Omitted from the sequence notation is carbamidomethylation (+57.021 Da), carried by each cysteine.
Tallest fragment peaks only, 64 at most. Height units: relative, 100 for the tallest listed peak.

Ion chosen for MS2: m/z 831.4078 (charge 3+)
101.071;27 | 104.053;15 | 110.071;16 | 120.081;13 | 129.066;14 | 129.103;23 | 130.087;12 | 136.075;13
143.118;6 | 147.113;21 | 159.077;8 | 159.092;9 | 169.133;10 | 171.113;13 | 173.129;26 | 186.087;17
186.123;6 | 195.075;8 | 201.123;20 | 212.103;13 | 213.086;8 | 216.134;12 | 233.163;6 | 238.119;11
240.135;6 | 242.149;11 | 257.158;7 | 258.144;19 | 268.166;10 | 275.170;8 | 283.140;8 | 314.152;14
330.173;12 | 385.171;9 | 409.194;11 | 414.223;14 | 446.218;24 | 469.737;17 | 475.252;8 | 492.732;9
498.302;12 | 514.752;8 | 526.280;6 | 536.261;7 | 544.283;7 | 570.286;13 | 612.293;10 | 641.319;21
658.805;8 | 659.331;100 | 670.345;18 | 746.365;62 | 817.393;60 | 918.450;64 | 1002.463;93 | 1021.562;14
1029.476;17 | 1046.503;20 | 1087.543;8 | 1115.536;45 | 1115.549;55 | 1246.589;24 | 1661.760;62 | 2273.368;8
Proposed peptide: IRVEGDM[Oxidation]GQLMSIQTASPSAEQK
Probability correct: 99%
Not ruled out: none found
Modifications: oxidation on M7 | Molecular formula: C102H174N30O38S2 | Theoretical neutral mass: 2491.2047 Da | Error: -1.2 ppm | Intensity explained: 66% | Backbone bonds with an ion: 13 of 22 | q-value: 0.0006 | Neutral mass: 2491.202 Da
Peak labels: 147.113 [y1 +K]; 275.170 [y2 +Q]; 475.252 [y4 +AE]; 659.331 [y6 +PS]; 330.173 [y6++]; 746.365 [y7 +S]; 918.450 [y9 +TA]; 1046.503 [y10 +Q]; 498.302 [b4]; 670.345 [b6 +GD]; 817.393 [b7 +M[Oxidation]]; 409.194 [b7++]; 1002.463 [b9 +GQ]; 1115.549 [b10 +L]; 1246.589 [b11 +M]; 129.103 [y1-H2O]; 130.087 [y1-NH3]; 257.158 [y2-H2O]; 258.144 [y2-NH3]; 544.283 [y5-H2O]; 641.319 [y6-H2O]; 1029.476 [y10-NH3]; 514.752 [y10-H2O++]; 492.732 [b9-H2O++]; 658.805 [b12-NH3++]; 159.077 [internal AS]; 173.129 [internal SI-CO]; 186.087 [internal GQ]; 201.123 [internal SI]; 242.149 [internal QL]; 385.171 [internal PSAE]; 101.071 [imm. Q]; 104.053 [imm. M]

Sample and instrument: Proteins were digested with trypsin. The mass spectrometer used for acquisition was Q Exactive. Processing: isotope clusters collapsed and converted to charge 1; other peaks left as measured.